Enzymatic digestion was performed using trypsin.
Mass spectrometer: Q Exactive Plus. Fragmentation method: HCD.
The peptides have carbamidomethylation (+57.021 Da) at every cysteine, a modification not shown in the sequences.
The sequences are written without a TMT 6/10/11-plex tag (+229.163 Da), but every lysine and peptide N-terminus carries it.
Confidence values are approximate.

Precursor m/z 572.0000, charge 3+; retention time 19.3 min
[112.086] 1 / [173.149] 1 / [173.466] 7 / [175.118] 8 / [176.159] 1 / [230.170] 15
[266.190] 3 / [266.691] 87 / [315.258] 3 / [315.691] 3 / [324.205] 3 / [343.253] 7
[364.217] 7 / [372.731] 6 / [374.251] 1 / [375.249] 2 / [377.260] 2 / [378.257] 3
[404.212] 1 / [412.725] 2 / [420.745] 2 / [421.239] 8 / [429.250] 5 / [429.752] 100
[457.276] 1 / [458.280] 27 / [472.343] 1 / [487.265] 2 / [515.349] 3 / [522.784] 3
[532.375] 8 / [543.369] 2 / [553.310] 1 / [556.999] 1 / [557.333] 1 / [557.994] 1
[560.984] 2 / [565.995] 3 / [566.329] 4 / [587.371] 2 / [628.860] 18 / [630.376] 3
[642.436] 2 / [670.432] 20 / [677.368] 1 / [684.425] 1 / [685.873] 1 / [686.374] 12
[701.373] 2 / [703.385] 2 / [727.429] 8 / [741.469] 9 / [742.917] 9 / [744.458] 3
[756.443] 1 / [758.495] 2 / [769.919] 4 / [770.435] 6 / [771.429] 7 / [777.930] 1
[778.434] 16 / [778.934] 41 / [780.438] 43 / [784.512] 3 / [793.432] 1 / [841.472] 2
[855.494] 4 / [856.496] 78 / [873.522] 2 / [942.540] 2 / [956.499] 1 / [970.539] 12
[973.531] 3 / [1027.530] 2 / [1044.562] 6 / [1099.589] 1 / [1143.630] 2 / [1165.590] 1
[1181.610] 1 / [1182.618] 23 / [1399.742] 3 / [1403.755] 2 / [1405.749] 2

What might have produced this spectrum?
LDLVADNPDKR - very strong

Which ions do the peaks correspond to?
- 112.086: immonium R-NH3
- 175.118: y1
- 230.170: cleaved tag
- 266.691: y2++
- 315.258: a1
- 315.691: y3-NH3++
- 324.205: y3++
- 343.253: b1
- 364.217: y4-NH3++
- 372.731: y4++
- 420.745: y5-H2O++
- 421.239: y5-NH3++
- 429.752: y5++
- 458.280: b2
- 487.265: y6++
- 515.349: y2-NH3
- 522.784: y7++
- 532.375: y2
- 543.369: a3
- 565.995: precursor-H2O+++
- 566.329: precursor-NH3+++
- 628.860: y9++
- 630.376: y3-NH3
- 642.436: a4
- 670.432: b4
- 677.368: y10-H2O++
- 686.374: y10++
- 727.429: y4-NH3
- 741.469: b5
- 744.458: y4
- 770.435: b10++
- 841.472: y5-NH3
- 856.496: b6
- 942.540: a7
- 956.499: y6-NH3
- 970.539: b7
- 973.531: y6
- 1027.530: y7-NH3
- 1044.562: y7
- 1143.630: y8
- 1165.590: b9-NH3
- 1182.618: b9

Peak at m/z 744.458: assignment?
m/z 744.458 is y4: the last 4 residues (PDKR), charge 1+.

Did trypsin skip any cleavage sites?
It contains 1, located after K10.

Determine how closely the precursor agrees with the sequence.
Error in ppm: -2.6 (calculated m/z 572.0015).